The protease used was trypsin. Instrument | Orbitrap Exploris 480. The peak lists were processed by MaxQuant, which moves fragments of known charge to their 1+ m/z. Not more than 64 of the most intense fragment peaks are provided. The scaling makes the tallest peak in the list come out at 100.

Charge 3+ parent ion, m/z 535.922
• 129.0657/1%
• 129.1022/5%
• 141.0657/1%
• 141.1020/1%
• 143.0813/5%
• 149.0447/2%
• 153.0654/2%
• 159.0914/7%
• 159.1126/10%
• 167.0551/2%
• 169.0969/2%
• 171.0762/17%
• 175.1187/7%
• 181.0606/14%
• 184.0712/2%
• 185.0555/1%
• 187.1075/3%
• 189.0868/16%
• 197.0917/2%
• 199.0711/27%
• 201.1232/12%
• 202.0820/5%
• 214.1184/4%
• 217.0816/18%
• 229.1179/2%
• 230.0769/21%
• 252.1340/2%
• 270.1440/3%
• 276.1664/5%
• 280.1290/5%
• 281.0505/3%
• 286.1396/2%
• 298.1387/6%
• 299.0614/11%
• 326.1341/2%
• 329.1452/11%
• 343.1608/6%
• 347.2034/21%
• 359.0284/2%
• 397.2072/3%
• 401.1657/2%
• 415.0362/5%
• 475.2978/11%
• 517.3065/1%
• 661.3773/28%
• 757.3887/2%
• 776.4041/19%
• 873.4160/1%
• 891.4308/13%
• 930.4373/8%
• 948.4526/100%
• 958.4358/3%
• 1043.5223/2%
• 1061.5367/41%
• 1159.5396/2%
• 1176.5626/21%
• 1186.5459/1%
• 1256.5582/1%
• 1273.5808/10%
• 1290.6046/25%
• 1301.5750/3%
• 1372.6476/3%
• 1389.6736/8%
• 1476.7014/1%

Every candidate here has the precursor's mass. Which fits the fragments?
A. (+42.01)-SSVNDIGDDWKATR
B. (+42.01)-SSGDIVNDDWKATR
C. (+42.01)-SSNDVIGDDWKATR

Choose A, (+42.01)-SSVNDIGDDWKATR.

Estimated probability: 0.85
Matched peaks: 159.09 (imm(W)); 159.11 (internal-SV-CO); 169.10 (internal-SV-H2O); 175.12 (y1); 187.11 (internal-SV); 189.09 (a2); 199.07 (b2-H2O); 201.12 (internal-DI-CO); 202.08 (internal-ND-CO); 214.12 (internal-VN); 217.08 (b2); 229.12 (internal-DI); 230.08 (internal-ND); 276.17 (y2); 286.14 (internal-DIG); 298.14 (b3-H2O); 329.15 (internal-VND); 343.16 (internal-NDI); 347.20 (y3); 401.17 (internal-DIGD); 475.30 (y4); 661.38 (y5); 776.40 (y6); 873.42 (y7-H2O); 891.43 (y7); 930.44 (y8-H2O); 948.45 (y8); 1043.52 (y9-H2O); 1061.54 (y9); 1159.54 (y10-NH3); 1176.56 (y10); 1273.58 (y11-NH3); 1290.60 (y11); 1372.65 (y12-NH3); 1389.67 (y12); 1476.70 (y13)